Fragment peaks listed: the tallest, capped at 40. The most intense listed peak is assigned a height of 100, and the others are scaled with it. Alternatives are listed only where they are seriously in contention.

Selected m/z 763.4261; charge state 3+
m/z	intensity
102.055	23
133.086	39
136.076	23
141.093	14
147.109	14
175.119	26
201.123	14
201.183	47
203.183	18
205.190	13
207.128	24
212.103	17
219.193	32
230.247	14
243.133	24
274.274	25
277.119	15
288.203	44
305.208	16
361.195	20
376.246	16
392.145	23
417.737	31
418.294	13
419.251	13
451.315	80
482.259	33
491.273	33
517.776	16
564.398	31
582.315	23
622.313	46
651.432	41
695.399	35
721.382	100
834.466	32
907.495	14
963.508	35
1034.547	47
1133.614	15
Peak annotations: 451.315 y1; 564.398 y2; 651.432 y3; 376.246 b1; 491.273 b2; 622.313 b3; 721.382 b4; 834.466 b5; 963.508 b6; 1034.547 b7; 1133.614 b8; 201.123 int(LS); 243.133 int(IE); 277.119 int(FE); 392.145 int(FED); 102.055 immonium E; 305.208 tag ion
Likeliest peptide: [+304.2054]-ADMVIEAVFEDLSLK[+304.2054], 0.99
Mods: an iTRAQ 8-plex tag on the N-terminus and an iTRAQ 8-plex tag on K15 | Formula: C89[13C]14H170N22[15N]2O31S | Error: -1.3 ppm | Explained intensity: 52% | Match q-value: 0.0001 | Protein's organism: Homo sapiens

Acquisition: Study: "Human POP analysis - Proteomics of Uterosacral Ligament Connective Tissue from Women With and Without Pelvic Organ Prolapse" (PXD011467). The sample analysed here came from Homo sapiens. The sample: material: uterosacral ligament connective tissue. Cleaved with trypsin. The instrument in this experiment was Q Exactive.